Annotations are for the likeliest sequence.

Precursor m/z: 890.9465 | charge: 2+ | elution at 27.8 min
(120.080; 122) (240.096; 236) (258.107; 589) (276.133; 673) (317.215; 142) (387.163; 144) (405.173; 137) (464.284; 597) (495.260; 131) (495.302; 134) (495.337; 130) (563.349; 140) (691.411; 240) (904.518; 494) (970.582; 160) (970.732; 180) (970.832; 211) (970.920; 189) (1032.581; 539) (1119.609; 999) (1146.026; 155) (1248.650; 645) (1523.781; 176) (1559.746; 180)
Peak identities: y11 = 1119.609, int(QF) = 276.133, y12 = 1248.650, y4 = 464.284, b2 = 258.107, y10 = 1032.581, y8 = 904.518, y6 = 691.411, b2-18 = 240.096, y14 = 1523.781, b3-18 = 387.163, y3 = 317.215, y5 = 563.349, b3 = 405.173, imm(F) = 120.080
First choice: EQFQESGANVQVFGLK (prob. 99%)
Elemental formula: C79H121N21O26
Calculated mass: 1779.8792 Da
Intensity explained: 80%
Backbone bonds with an ion: 10 of 15
Species: Spironucleus salmonicida
Neutral mass: 1779.878 Da
Order not shown by the fragments: E1-Q2, G7-A8, N9-V10, G14-K16

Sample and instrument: Sample organism: Spironucleus salmonicida. The sample: extract: native anti-HA co-immunoprecipitation eluate. Cleaved with trypsin. Instrument: Orbitrap Fusion Lumos.